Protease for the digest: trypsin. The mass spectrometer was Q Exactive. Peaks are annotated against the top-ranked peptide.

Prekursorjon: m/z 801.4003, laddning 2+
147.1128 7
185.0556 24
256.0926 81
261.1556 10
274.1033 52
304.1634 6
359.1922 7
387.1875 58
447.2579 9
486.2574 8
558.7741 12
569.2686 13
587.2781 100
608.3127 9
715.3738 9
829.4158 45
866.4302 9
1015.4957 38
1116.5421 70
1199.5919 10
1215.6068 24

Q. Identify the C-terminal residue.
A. Lysine, K.

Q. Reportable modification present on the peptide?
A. Nope.

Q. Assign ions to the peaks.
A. 147.1128 [y1]; 185.0556 [b2-H2O]; 256.0926 [b3-H2O]; 261.1556 [y3]; 274.1033 [b3]; 359.1922 [a4]; 387.1875 [b4]; 486.2574 [b5]; 558.7741 [y10^2]; 569.2686 [y6-H2O]; 587.2781 [y6]; 608.3127 [y11^2]; 715.3738 [y7]; 829.4158 [y8]; 1015.4957 [y9]; 1116.5421 [y10]; 1215.6068 [y11]

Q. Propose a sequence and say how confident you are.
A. DSALVTWNKPNDGGK
Match probability: 99%